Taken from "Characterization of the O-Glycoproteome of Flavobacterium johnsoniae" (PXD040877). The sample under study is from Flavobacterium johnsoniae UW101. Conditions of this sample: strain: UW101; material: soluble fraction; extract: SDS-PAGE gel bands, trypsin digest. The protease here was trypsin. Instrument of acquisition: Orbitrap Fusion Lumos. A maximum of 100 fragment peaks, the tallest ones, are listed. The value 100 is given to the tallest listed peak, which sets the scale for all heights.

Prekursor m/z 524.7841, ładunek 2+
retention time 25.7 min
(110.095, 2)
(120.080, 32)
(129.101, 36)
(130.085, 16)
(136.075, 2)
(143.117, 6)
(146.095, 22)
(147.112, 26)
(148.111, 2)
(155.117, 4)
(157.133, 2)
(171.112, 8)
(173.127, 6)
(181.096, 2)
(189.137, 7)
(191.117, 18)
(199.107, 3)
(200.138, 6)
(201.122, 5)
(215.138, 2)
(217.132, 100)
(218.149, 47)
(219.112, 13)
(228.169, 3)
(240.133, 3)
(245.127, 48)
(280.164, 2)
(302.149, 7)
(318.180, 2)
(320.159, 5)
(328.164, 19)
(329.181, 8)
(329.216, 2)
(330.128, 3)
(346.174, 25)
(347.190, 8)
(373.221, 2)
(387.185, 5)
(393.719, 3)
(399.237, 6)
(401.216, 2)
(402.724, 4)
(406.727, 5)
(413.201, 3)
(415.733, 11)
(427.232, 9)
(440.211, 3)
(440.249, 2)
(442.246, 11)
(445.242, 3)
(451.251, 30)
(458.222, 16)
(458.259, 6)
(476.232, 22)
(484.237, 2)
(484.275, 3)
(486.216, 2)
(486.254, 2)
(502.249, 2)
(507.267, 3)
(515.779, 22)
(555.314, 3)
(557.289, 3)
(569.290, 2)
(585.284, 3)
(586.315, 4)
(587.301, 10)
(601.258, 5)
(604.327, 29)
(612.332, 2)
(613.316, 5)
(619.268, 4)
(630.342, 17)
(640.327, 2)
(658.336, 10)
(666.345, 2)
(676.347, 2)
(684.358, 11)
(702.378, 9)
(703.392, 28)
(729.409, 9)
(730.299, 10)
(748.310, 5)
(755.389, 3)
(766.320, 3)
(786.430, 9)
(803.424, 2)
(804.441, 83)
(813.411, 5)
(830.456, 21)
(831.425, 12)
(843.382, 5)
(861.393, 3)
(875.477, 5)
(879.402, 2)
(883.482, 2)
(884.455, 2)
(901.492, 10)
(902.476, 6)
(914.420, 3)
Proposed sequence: [Delta:H(2)C(2)]-FATVKEEAK
Chance of being right: 0.40
Competing matches: none of these [0.60]
Explained peaks: imm F at 120.08 | y1-18 at 129.10 | y1-17 at 130.09 | a1 at 146.10 | y1 at 147.11 | y2-18 at 200.14 | y2-17 at 201.12 | a2 at 217.13 | y2 at 218.15 | int(VK) at 228.17 | b2 at 245.13 | a3 at 318.18 | b3-18 at 328.16 | y3-18 at 329.18 | int(TVK) at 329.22 | int(EEA) at 330.13 | b3 at 346.17 | y3 at 347.19 | int(KEE) at 387.19 | y7-18^2+ at 393.72 | y7^2+ at 402.72 | b4-18 at 427.23 | b4 at 445.24 | y4-18 at 458.22 | int(TVKE) at 458.26 | y4 at 476.23 | int(VKEE) at 486.25 | parent-18^2+ at 515.78 | y5-18 at 586.32 | y5-17 at 587.30 | y5 at 604.33 | b6 at 702.38 | y6 at 703.39 | y7-18 at 786.43 | a7 at 803.42 | y7 at 804.44 | b7-18 at 813.41 | b7 at 831.43 | y8 at 875.48 | b8-18 at 884.46